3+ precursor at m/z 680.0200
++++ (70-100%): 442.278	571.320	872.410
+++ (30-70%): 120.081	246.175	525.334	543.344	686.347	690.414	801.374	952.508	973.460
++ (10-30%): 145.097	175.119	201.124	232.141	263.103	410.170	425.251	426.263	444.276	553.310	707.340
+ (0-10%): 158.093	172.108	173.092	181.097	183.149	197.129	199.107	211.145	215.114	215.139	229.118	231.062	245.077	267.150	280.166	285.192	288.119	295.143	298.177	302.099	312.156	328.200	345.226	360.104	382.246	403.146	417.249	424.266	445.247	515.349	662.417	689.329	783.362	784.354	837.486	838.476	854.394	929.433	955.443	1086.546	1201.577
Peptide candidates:
* (+32.06)-VNPTVFFDITADDEPLGR (90%)
Formula: C92H136[2H]4N22O30
Explained intensity: 97%
Bonds covered: 15 of 17
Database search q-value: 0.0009
Assigned peaks: 120.08 [imm. F], 145.10 [internal TA-CO], 158.09 [y(1)-NH3], 173.09 [internal TA], 175.12 [y(1)], 181.10 [internal PT-H2O], 183.15 [internal PL-CO], 197.13 [internal IT-H2O], 199.11 [internal PT], 201.12 [internal TV], 211.15 [internal PL], 215.11 [y(2)-NH3], 215.14 [internal IT], 229.12 [internal DI], 231.06 [internal DD], 232.14 [y(2)], 245.08 [internal DE], 246.18 [b(2)], 263.10 [internal FD], 267.15 [internal FF-CO], 280.17 [internal PTV-H2O], 288.12 [internal TAD], 295.14 [internal FF], 298.18 [internal PTV], 302.10 [internal ADD], 328.20 [y(3)-NH3], 345.23 [y(3)], 360.10 [internal DDE], 403.15 [internal TADD], 410.17 [internal FFD], 424.27 [y(4)-H2O], 425.25 [y(4)-NH3], 426.26 [b(4)-H2O], 442.28 [y(4)], 444.28 [b(4)], 445.25 [internal PTVF], 515.35 [a(5)], 525.33 [b(5)-H2O], 543.34 [b(5)], 553.31 [y(5)-H2O], 571.32 [y(5)], 662.42 [a(6)], 686.35 [y(6)], 690.41 [b(6)], 707.34 [internal PTVFFD], 783.36 [y(7)-H2O], 784.35 [y(7)-NH3], 801.37 [y(7)], 837.49 [b(7)], 854.39 [y(8)-H2O], 872.41 [y(8)], 952.51 [b(8)], 955.44 [y(9)-H2O], 973.46 [y(9)], 1086.55 [y(10)], 1201.58 [y(11)]

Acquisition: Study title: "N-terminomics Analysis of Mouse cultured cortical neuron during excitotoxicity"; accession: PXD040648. Sample from Mus musculus. Protease for the digest: trypsin. Acquisition details: instrument LTQ Orbitrap, fragmentation HCD.